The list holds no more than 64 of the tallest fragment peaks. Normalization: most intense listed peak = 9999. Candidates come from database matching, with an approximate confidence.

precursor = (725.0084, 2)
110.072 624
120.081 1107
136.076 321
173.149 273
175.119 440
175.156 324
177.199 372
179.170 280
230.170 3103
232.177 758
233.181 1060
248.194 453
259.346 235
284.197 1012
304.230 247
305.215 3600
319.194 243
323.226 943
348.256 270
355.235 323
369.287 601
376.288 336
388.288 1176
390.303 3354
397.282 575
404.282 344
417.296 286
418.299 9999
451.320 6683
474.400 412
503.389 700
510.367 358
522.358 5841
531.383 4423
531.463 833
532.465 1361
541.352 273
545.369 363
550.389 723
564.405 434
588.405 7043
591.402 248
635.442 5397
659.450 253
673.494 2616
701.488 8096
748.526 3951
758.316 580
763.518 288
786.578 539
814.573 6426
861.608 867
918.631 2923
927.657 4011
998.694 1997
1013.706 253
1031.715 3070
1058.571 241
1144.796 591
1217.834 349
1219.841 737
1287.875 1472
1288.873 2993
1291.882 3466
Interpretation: (tmtpro)-LLGIILAK(tmtpro)
Confidence: 99%
Elemental formula: C57[13C]14H127N11[15N]4O15 | Mass error: +2.4 ppm | Cleavages seen: 7 of 7 | Protein: HEAT repeat-containing protein 5A (HEATR5A, Q86XA9) | Neutral mass: 1448.002 Da | Order not shown by the fragments: none
Ion assignments: internal LGI (284.197), tag ion (305.215), a1 (390.303), internal LGII (397.282), b1 (418.299), y1 (451.320), a2 (503.389), y2 (522.358), b2 (531.383), b3 (588.405), y3 (635.442), a4 (673.494), b4 (701.488), y4 (748.526), a5 (786.578), b5 (814.573), y5 (861.608), y6 (918.631), b6 (927.657), b7 (998.694), y7 (1031.715)

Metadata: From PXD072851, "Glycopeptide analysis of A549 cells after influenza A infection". Sample details: organism: Homo sapiens; influenza A virus; strain: A549; material: cells; fraction: F13. The digestion used trypsin. Precursor fragmentation: HCD.